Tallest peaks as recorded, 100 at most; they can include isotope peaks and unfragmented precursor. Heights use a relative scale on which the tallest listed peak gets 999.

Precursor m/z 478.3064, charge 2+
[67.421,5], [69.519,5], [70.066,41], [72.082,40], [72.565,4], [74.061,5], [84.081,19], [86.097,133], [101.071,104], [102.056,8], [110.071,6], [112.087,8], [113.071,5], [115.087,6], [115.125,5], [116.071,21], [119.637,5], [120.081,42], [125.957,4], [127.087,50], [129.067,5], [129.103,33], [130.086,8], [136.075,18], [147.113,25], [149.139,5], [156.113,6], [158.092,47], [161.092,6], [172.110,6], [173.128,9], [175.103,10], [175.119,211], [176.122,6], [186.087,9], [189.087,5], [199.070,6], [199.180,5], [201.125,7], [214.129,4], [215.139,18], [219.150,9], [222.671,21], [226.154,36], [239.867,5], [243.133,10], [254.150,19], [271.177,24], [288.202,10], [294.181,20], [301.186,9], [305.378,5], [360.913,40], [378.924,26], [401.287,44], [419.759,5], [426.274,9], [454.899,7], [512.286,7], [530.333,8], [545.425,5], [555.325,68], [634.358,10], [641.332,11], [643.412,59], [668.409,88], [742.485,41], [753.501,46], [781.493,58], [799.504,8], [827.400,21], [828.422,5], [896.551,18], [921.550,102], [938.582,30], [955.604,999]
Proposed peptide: [Carbamidomethyl]-RVIELLR (high)
Modifications: carbamidomethylation on the N-terminus
Formula: C42H78N14O11
Monoisotopic mass: 954.5974 Da
Error: +0.8 ppm
Bonds covered: 6 of 6
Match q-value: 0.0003
Protein match: 60S ribosomal protein L36 (BJF96_g7435, A0A2J8BWR1)
Position in protein: 60-66
Species: Verticillium dahliae
Observed mass: 954.598 Da
Assigned peaks: 955.604 parent, 175.119 y(1), 86.097 L/I immonium, 668.409 b(5), 555.325 b(4), 643.412 y(5), 781.493 b(6), 158.092 y(1)-NH3, 753.501 a(6), 401.287 y(3), 742.485 y(6), 72.082 V immonium, 271.177 y(2)-NH3, 288.202 y(2), 102.056 E immonium, 530.333 y(4), 112.087 R-NH3 immonium, 176.122 y(1)+i, 214.129 b(1)

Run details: Origin (species): Verticillium dahliae JR2. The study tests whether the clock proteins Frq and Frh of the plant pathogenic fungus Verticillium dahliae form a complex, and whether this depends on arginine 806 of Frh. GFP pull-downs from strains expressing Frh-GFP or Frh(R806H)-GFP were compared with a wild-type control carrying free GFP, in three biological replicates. Recorded for this sample: strain: JR2; material: mycelium; medium: simulated xylem medium; time: 2 days; extract: GFP pull-down eluate. Digestion enzyme: trypsin. Mass spectrometer used: Q Exactive HF. Fragment peaks have been charge-reduced to 1+ wherever their charge could be determined.